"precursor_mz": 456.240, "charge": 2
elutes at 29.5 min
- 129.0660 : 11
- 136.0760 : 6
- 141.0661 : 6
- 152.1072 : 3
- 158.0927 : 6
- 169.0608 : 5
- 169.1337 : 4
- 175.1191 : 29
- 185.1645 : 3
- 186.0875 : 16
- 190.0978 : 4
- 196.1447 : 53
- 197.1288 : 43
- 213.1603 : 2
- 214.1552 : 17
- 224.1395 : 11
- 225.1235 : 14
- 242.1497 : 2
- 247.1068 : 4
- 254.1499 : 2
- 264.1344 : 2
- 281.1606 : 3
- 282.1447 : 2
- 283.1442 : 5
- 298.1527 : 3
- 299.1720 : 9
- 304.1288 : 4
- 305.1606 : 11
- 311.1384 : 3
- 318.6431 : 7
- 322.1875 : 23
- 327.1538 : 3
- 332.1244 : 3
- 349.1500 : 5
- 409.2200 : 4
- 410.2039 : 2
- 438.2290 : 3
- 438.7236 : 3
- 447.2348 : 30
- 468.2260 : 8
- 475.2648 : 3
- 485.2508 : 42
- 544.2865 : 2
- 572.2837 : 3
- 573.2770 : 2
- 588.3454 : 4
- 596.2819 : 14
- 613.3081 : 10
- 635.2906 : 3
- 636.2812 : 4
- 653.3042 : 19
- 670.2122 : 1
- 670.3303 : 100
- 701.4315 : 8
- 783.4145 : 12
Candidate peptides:
1. QLGQYFR (confidence 99%)
Modified residues: none
Elemental formula: C42H62N12O11
Calculated monoisotopic mass: 910.4661 Da
Bonds covered: 6 of 6
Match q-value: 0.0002
Protein's organism: Homo sapiens
Peak assignments:
175.1191: y1
322.1875: y2
485.2508: y3
613.3081: y4
670.3303: y5
783.4145: y6
242.1497: b2
299.1720: b3
158.0927: y1-NH3
305.1606: y2-NH3
468.2260: y3-NH3
596.2819: y4-NH3
653.3042: y5-NH3
327.1538: y5-NH3^2
224.1395: b2-H2O
225.1235: b2-NH3
281.1606: b3-H2O
282.1447: b3-NH3
409.2200: b4-H2O
410.2039: b4-NH3
572.2837: b5-H2O
214.1552: a2
447.2348: precursor-H2O^2
186.0875: internal-GQ
283.1442: internal-YF-CO
311.1384: internal-YF
349.1500: internal-GQY
136.0760: imm. Y

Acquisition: Biological source: Homo sapiens. Digestion: trypsin. The peptide ions were fragmented by HCD; the mass spectrometer was Q Exactive.